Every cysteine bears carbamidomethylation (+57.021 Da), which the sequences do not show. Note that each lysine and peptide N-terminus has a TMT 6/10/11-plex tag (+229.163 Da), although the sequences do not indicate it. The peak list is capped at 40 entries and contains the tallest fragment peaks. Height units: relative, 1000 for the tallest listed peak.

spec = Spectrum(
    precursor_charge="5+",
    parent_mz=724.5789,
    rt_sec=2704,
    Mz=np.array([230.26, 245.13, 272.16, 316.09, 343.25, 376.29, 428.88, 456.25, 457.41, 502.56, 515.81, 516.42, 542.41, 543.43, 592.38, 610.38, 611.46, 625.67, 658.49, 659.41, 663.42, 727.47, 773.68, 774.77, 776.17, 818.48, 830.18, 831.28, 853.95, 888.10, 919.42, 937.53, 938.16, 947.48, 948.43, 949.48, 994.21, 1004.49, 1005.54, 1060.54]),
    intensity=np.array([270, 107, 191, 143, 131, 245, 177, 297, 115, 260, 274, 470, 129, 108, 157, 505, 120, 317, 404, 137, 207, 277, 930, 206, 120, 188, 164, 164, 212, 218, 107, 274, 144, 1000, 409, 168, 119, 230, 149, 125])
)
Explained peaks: 376.29 y1, 610.38 y3, 1004.49 y6, 773.68 y9(2+), 888.10 y11(2+), 937.53 y12(2+), 625.67 y12(3+), 994.21 y13(2+), 853.95 y18(3+), 343.25 b1, 456.25 b2, 658.49 b4, 818.48 b5, 947.48 b6, 1060.54 b7, 592.38 y3-18, 457.41 b2 13C, 611.46 y3 13C, 659.41 b4 13C, 948.43 b6 13C, 1005.54 y6 13C
Peptide candidates:
#1 IISDCEIAADEWLVNDPSKPHCPHK, firm, 99%
Mods: only the fixed ones | Elemental formula: C151[13C]12H255N38[15N]3O47S2 | Calculated mass: 3617.8579 Da | Error: +0.1 ppm | Intensity explained: 63% | Cleavages seen: 13 of 24 | Stretches of unproven order: S3-D4, A8-W12, N15-D16, P17-K19, P20-C22, P23-H24

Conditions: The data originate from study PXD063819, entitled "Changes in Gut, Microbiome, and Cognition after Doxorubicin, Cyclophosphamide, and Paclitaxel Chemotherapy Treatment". The biological source of the sample is Mus musculus. Peptides were generated by digestion with trypsin. The mass spectrometer was Orbitrap Eclipse. Fragment tolerance: 0.5 m/z.